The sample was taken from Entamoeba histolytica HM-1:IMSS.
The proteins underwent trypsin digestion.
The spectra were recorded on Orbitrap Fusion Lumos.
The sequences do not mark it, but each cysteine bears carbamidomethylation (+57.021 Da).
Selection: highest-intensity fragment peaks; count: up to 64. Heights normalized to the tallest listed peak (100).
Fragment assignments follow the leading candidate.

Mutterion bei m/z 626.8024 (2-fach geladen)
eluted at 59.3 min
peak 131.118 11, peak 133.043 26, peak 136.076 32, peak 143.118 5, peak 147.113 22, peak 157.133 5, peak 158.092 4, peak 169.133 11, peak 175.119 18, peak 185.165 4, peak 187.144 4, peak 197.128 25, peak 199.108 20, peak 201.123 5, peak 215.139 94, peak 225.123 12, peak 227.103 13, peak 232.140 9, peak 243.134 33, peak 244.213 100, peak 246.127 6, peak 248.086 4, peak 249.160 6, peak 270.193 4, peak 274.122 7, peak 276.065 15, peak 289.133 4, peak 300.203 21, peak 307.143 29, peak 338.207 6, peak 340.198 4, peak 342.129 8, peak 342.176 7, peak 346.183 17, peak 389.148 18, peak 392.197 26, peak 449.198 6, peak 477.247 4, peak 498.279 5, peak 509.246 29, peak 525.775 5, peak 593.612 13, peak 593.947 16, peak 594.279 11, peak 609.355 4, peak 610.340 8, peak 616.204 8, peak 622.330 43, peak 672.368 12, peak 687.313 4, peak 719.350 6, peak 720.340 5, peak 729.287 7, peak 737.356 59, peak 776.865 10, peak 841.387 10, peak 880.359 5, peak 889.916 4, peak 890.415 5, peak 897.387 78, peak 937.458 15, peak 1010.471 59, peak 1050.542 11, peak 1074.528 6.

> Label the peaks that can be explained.
175.119: y1+, 232.140: y2+, 346.183: y3+, 509.246: y4+, 622.330: y5+, 737.356: y6+, 897.387: y7+, 449.198: y7++, 1010.471: y8+, 243.134: b2+, 158.092: y1-NH3+, 719.350: y6-H2O+, 880.359: y7-NH3+, 225.123: b2-H2O+, 338.207: b3-H2O+, 215.139: a2+, 246.127: int(LC-CO), 274.122: int(LC), 276.065: int(CD), 389.148: int(LCD), 133.043: immonium C(cam), 136.076: immonium Y

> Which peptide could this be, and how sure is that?
EILCDLYNGR
Certainty: very high